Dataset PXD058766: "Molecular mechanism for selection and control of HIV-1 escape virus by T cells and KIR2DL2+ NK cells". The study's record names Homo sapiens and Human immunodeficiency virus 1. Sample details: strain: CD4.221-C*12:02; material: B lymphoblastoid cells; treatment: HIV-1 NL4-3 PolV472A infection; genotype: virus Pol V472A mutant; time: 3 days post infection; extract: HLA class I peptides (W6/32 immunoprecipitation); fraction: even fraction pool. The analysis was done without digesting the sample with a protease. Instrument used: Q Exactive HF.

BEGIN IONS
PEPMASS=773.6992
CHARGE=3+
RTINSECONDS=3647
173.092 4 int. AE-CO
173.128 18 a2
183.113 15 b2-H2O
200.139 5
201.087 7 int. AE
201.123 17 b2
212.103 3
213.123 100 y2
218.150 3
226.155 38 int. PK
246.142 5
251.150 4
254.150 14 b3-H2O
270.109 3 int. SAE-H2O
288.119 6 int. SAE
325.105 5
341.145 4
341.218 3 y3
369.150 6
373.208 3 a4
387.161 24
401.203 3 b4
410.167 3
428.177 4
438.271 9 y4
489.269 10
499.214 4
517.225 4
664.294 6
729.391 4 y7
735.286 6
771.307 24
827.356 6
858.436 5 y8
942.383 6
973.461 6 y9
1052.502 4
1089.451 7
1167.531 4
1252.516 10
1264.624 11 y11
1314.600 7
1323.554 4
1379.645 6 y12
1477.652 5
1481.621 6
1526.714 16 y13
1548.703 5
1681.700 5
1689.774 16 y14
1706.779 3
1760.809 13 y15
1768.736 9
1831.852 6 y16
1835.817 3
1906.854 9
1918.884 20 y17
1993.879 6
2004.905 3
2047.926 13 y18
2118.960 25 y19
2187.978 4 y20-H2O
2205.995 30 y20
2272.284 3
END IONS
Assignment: ISAESAAYFDYKDESGFPKPP, near certain
Elemental formula: C107H151N23O35
Calculated monoisotopic mass: 2318.0743 Da
Mass error: +0.6 ppm
Matched intensity: 65%
Bonds covered: 16 of 20
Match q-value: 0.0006
Source protein: NEDD4 family-interacting protein 1 (NDFIP1, Q9BT67)
Protein's organism: Homo sapiens
Neutral mass: 2318.076 Da
Stretches of unproven order: Y11-K12, S15-F17